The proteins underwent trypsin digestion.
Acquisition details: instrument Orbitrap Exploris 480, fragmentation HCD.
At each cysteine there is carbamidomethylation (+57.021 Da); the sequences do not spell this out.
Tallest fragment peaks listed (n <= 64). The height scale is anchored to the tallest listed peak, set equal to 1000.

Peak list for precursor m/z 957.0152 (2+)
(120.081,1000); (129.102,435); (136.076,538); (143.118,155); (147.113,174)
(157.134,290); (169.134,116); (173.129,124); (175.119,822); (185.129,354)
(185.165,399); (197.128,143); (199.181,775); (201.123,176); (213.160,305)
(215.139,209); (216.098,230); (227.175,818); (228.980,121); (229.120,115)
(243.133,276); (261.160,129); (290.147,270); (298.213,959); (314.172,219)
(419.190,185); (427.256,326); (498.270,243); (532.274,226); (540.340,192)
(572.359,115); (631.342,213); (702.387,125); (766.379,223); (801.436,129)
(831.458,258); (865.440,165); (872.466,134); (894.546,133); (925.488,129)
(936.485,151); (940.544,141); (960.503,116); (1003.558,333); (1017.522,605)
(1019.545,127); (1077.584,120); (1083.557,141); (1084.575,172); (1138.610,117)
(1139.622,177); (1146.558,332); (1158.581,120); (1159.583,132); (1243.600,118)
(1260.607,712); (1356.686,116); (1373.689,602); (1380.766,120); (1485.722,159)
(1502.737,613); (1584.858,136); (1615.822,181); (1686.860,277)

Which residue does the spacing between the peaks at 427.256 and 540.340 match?
A difference of 113.084 is observed; it matches leucine or isoleucine (L/I), residue mass 113.084.

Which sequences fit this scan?
ALIQ(+0.98)ILTADNWNRLDR
Chance of being right: 0.99

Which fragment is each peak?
[(175.119, "y1"), (290.147, "y2"), (1260.607, "y10"), (1373.689, "y11"), (1615.822, "y13"), (185.129, "b2"), (298.213, "b3"), (427.256, "b4"), (540.340, "b5"), (940.544, "b9"), (157.134, "a2")]

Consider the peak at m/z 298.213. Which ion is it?
m/z 298.213 is identified as b3, representing the first 3 residues (ALI), charge 1+.

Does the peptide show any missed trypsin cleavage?
After R13; 1 in total.

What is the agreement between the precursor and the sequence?
Calculated m/z: 957.0156; error: -0.4 ppm.

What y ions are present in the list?
y1, y2, y10, y11 and y13.